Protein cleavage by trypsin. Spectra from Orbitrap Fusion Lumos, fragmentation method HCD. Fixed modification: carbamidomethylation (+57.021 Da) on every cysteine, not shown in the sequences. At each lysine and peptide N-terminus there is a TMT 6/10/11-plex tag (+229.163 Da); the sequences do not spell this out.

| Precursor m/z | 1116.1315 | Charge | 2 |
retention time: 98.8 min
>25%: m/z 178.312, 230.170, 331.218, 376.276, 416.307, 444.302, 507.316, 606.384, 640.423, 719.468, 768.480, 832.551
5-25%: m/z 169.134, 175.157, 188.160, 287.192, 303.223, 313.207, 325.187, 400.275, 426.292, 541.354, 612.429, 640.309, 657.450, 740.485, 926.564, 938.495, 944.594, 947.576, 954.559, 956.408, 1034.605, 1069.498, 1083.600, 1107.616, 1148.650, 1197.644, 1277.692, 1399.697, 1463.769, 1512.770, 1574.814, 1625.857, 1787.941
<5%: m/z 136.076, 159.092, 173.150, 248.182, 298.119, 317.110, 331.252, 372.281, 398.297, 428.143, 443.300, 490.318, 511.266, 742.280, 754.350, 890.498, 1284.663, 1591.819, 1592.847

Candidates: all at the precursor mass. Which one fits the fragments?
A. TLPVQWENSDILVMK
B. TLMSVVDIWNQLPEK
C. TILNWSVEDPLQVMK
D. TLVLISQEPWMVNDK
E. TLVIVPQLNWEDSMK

Choice A, TLPVQWENSDILVMK. Matched b and y ions by option: 24 for A, 4 for B, 8 for C, 4 for D and 5 for E.

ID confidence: 0.99
Marked peaks:
mz,ion
159.09,W immonium
230.17,whole tag
303.22,a1+
317.11,internal NSD
325.19,internal PVQ
331.22,b1+
376.28,y1+
416.31,a2+
426.29,b2-H2O+
444.30,b2+
507.32,y2+
511.27,internal PVQW
541.35,b3+
606.38,y3+
612.43,a4+
640.31,internal PVQWE
640.42,b4+
719.47,y4+
740.49,a5+
754.35,internal PVQWEN
768.48,b5+
832.55,y5+
926.56,a6+
947.58,y6+
954.56,b6+
1034.61,y7+
1083.60,b7+
1107.62,prec-NH3++
1148.65,y8+
1197.64,b8+
1277.69,y9+
1284.66,b9+
1399.70,b10+
1463.77,y10+
1512.77,b11+
1574.81,y11-NH3+
1591.82,y11+
1625.86,b12+
1787.94,y13+